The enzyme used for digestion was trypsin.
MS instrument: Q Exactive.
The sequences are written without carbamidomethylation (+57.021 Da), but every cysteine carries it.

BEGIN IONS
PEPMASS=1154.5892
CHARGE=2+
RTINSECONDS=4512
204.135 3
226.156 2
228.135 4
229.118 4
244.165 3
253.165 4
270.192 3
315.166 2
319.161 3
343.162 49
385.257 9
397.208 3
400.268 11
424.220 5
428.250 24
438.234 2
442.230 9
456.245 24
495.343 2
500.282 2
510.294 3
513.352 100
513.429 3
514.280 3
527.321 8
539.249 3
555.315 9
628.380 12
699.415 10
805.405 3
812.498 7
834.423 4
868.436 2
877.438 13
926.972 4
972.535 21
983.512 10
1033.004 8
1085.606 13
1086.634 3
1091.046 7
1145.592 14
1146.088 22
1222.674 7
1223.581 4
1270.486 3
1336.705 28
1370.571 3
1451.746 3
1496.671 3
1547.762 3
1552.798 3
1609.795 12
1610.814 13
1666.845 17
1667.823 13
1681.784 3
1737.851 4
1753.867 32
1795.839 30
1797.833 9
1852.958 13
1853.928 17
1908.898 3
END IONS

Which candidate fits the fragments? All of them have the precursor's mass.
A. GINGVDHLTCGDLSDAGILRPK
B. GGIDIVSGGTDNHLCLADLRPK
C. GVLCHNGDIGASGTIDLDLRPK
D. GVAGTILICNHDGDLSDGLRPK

Selected: B, GGIDIVSGGTDNHLCLADLRPK. b and y ion matches: 6 for A, 29 for B, 7 for C and 7 for D.

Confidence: 0.99
Fragment annotation: y2-H2O+ = 226.156, b3+ = 228.135, int. ID = 229.118, y2+ = 244.165, int. LR = 270.192, a4+ = 315.166, b4+ = 343.162, y3+ = 400.268, a5+ = 428.250, b5-H2O+ = 438.234, b5+ = 456.245, y4-H2O+ = 495.343, y4+ = 513.352, a6+ = 527.321, b6+ = 555.315, y5+ = 628.380, y6+ = 699.415, y14++ = 805.405, y7+ = 812.498, y16-H2O++ = 868.436, y16++ = 877.438, y17++ = 926.972, y8+ = 972.535, y18++ = 983.512, b20++ = 1033.004, y9+ = 1085.606, parent-H2O++ = 1145.592, parent-NH3++ = 1146.088, y10+ = 1222.674, b13+ = 1223.581, y11+ = 1336.705, y12+ = 1451.746, b15+ = 1496.671, y13+ = 1552.798, b16+ = 1609.795, y15+ = 1666.845, y16+ = 1753.867, b18+ = 1795.839, y17+ = 1852.958, b19+ = 1908.898